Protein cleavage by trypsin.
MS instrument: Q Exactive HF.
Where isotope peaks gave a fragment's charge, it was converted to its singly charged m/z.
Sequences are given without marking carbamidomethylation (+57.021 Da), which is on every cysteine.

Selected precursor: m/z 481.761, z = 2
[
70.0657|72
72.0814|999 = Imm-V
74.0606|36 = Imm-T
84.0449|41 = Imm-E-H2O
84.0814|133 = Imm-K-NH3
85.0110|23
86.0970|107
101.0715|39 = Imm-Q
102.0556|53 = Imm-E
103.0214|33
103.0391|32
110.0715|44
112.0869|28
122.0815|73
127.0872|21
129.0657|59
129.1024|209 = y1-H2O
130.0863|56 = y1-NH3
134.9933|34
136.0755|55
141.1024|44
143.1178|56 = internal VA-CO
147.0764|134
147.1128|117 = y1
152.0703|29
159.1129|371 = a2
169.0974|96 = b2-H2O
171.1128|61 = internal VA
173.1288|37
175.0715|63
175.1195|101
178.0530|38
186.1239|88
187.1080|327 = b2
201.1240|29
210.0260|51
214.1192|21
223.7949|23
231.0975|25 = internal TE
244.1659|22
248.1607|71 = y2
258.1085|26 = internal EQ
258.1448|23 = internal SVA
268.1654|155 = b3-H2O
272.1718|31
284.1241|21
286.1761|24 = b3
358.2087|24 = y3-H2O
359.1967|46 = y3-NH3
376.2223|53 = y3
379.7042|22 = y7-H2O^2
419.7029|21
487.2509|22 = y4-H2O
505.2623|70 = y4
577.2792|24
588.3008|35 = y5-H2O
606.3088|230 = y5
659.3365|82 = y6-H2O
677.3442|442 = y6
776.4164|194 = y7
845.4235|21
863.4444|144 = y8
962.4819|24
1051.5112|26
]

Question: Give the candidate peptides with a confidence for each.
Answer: {"VSVATEQTK": "almost certain, 99%"}

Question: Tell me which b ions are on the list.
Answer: b2 and b3.

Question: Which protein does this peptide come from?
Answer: Increased sodium tolerance protein 2 (IST2, P38250, Saccharomyces cerevisiae), residues 846 to 854.

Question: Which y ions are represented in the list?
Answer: y1, y2, y3, y4, y5, y6, y7 and y8.